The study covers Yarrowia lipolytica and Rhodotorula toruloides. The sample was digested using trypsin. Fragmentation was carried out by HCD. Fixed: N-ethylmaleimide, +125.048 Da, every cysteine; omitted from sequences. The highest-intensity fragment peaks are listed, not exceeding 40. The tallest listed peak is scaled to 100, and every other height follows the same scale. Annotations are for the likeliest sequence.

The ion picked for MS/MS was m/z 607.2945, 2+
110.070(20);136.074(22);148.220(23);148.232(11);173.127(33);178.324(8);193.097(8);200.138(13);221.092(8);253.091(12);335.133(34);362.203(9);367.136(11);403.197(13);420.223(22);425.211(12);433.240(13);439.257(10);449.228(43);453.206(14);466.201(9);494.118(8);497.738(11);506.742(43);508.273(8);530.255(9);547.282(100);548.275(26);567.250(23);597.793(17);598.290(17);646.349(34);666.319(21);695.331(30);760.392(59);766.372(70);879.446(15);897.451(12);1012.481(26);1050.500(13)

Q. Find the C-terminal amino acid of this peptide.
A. Lysine, K.

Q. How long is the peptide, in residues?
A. A total of 11 residues.

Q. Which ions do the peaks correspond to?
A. immonium Y (136.074), a2 (193.097), b2 (221.092), b3 (335.133), y3 (362.203), y4 (433.240), y5-H2O (530.255), y5 (548.275), precursor-H2O++ (598.290), b6 (666.319), y6 (695.331), y7 (766.372), y8 (879.446), y10 (1050.500)

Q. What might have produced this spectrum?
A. YGNIAFDASQK
Confidence: 99%